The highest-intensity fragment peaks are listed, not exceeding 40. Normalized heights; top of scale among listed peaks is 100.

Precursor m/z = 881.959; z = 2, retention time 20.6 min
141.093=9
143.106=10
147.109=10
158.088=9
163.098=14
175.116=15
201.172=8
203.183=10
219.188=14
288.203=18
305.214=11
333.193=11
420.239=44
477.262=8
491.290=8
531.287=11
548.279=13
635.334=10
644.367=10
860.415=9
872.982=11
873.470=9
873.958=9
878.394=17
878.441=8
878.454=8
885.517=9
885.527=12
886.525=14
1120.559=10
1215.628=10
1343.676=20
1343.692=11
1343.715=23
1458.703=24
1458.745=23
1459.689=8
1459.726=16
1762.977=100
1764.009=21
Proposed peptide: [iTRAQ8plex]-DGASQDQILNEIR - secure, 99%
Molecular formula: C66[13C]7H123N22[15N]O27; Monoisotopic mass: 1761.9164 Da; Explained intensity: 31%; Cleavages seen: 9 of 12; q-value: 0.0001; Taxon: Arachis hypogaea
Matched peaks: b1 at 420.239, b11-NH3 at 1458.703, y2 at 288.203, y1 at 175.116, cleaved tag at 305.214, y4 at 531.287, y12 at 1343.692, b4 at 635.334, y5 at 644.367, y10 at 1215.628, y7 at 885.517, b6-H2O at 860.415, b2 at 477.262

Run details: Sample: Arachis hypogaea. The sample: run type: fraction series; material: shell; extract: high-pH reversed-phase peptide fraction; itraq channels: mixed treatment conditions. Proteins were proteolysed with trypsin. MS instrument: TripleTOF 5600.